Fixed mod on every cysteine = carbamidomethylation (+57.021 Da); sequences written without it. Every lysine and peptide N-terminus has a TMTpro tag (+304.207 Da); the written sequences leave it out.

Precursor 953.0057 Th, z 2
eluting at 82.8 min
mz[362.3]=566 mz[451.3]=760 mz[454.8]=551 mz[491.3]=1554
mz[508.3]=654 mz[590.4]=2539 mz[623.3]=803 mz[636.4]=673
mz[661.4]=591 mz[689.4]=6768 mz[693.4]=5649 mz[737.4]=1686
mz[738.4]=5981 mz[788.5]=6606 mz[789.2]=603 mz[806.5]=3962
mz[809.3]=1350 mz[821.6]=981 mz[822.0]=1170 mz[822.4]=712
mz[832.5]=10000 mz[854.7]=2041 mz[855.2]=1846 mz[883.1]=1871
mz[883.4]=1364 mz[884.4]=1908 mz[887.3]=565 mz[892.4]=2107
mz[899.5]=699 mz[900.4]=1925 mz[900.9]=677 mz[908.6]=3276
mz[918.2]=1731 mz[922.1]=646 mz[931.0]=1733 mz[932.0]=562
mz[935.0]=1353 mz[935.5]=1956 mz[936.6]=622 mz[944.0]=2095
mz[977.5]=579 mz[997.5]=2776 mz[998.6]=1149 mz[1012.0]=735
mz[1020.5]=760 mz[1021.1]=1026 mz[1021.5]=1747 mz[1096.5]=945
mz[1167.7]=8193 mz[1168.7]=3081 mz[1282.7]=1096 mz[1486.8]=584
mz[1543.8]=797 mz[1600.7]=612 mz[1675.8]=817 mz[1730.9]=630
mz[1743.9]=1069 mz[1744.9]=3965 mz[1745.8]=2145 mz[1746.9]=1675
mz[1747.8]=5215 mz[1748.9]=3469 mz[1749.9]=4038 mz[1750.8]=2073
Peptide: GGGFDAVLFTSSSTVR, confident
Mods: only the fixed ones; Calculated mass: 1903.9964 Da; Backbone bonds with an ion: 10 of 15; Neutral mass: 1903.997 Da
Peak identities:
* 636.4 = y6
* 737.4 = y7
* 884.4 = y8
* 997.5 = y9
* 1096.5 = y10
* 1167.7 = y11
* 1282.7 = y12
* 1486.8 = y14
* 1543.8 = y15
* 362.3 = b1
* 623.3 = b4
* 738.4 = b5
* 809.3 = b6
* 908.6 = b7
* 1021.5 = b8
* 1730.9 = b15
* 944.0 = precursor-18(2+)
* 998.6 = y9 iso1

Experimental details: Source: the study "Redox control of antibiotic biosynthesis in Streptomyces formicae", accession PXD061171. Derived from Streptomyces formicae. The sample: material: whole-cell biomass; medium: SFM agar; time: 5 days growth. Digested with trypsin. For these measurements the instrument was Orbitrap Eclipse and fragmentation was done by CID. Fragment m/z values are accurate only to about 0.5.